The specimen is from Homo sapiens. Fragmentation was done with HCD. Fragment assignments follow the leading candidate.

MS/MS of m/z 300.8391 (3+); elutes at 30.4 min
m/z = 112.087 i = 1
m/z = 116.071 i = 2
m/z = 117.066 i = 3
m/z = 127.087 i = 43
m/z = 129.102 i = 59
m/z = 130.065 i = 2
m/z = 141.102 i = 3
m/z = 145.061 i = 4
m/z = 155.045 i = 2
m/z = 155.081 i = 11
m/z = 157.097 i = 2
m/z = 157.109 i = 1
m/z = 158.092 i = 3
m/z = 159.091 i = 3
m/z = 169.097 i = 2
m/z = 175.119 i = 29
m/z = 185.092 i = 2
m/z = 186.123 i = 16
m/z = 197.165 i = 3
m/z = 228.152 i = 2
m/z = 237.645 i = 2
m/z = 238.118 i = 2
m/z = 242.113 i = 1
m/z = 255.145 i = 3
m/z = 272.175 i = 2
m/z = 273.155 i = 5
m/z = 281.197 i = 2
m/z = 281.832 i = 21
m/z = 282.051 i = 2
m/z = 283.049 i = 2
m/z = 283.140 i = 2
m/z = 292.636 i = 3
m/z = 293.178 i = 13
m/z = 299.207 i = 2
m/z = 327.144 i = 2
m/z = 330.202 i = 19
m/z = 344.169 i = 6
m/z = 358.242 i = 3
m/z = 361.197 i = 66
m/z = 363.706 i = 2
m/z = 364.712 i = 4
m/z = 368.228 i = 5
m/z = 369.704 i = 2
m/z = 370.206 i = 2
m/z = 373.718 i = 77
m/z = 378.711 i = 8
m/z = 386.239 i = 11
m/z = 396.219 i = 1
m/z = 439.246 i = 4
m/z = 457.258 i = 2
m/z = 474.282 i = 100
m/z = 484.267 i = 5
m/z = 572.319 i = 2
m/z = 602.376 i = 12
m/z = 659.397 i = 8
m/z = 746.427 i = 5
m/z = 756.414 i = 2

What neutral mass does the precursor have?
899.495 Da, i.e. (m/z − 1.00728) × 3.

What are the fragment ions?
112.09: immonium R-NH3, 117.07: int. SG-CO, 127.09: a2, 145.06: int. SG, 155.08: b2, 157.10: int. PS-CO, 157.11: y1-H2O, 158.09: y1-NH3, 159.09: immonium W, 175.12: y1, 185.09: int. PS, 186.12: int. GK, 237.65: y3(2+), 242.11: b3, 255.15: int. SGK-H2O, 273.16: int. SGK, 281.83: y7(3+), 293.18: y4-NH3(2+), 299.21: int. GKL, 330.20: y5(2+), 344.17: y2-NH3, 361.20: y2, 364.71: y6-H2O(2+), 370.21: int. PSGK, 373.72: y6(2+), 386.24: int. SGKL, 457.26: y3-NH3, 474.28: y3, 602.38: y4, 659.40: y5, 746.43: y6

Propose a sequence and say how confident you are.
GPSGKLWR - 99%